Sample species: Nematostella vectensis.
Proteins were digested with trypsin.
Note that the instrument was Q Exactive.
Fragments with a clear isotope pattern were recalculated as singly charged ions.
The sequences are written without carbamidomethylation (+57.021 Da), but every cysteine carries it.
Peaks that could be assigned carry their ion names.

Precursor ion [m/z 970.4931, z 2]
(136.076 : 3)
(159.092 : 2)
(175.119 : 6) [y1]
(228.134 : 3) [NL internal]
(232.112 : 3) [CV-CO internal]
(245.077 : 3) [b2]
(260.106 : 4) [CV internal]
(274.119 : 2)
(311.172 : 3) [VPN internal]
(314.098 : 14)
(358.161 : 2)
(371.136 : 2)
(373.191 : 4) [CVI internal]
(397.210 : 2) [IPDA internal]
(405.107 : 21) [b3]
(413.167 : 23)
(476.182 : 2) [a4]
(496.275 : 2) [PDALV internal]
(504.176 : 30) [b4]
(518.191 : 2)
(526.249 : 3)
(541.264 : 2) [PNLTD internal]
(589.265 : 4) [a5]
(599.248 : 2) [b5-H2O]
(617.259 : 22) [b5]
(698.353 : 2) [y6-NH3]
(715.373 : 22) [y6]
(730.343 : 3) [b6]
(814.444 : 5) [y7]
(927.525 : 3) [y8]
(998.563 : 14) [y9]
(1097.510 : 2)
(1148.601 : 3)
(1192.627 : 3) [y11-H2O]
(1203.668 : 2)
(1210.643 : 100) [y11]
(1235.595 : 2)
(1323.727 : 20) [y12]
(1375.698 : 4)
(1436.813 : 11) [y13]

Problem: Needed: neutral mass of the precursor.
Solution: Evaluating 2 × (m/z − 1.00728) gives 1938.972 Da.

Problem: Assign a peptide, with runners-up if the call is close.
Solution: DECVIIPDALVPNLTDR - near certain, 99%

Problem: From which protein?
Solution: Alpha-mannosidase 2C1 (NEMVEDRAFT_v1g173865, A7SSJ0), residues 631 to 647.

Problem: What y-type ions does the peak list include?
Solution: y1, y6, y7, y8, y9, y11, y12 and y13.

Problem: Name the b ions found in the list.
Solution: b2, b3, b4, b5 and b6.

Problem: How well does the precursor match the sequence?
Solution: Calculated m/z 970.4933 implies an error of -0.2 ppm.